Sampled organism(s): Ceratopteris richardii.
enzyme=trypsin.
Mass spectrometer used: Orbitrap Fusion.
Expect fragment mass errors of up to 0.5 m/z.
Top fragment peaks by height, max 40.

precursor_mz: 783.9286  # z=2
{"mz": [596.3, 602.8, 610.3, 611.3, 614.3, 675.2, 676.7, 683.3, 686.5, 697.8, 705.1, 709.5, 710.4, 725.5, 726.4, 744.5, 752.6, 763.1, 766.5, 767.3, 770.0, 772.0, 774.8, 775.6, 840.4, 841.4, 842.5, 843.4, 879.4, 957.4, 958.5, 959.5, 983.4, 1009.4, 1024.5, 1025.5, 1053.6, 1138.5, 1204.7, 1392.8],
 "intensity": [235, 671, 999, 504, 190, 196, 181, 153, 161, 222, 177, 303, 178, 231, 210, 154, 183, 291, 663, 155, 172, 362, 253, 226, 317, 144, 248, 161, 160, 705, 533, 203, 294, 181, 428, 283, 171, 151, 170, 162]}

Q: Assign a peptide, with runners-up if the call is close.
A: TAGSLLALDDPPQIR, probability 0.99

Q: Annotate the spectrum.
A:
610.3	y5
725.5	y6
840.4	y7
1024.5	y9
697.8	y13²⁺
614.3	b7
842.5	b9
957.4	b10
1392.8	b14
596.3	b7-H2O
774.8	prec-H2O²⁺
611.3	y5 iso1
841.4	y7 iso1
843.4	b9 iso1
958.5	b10 iso1
1025.5	y9 iso1

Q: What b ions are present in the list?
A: b7, b9, b10 and b14.

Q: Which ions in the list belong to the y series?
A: y5, y6, y7, y9 and y13.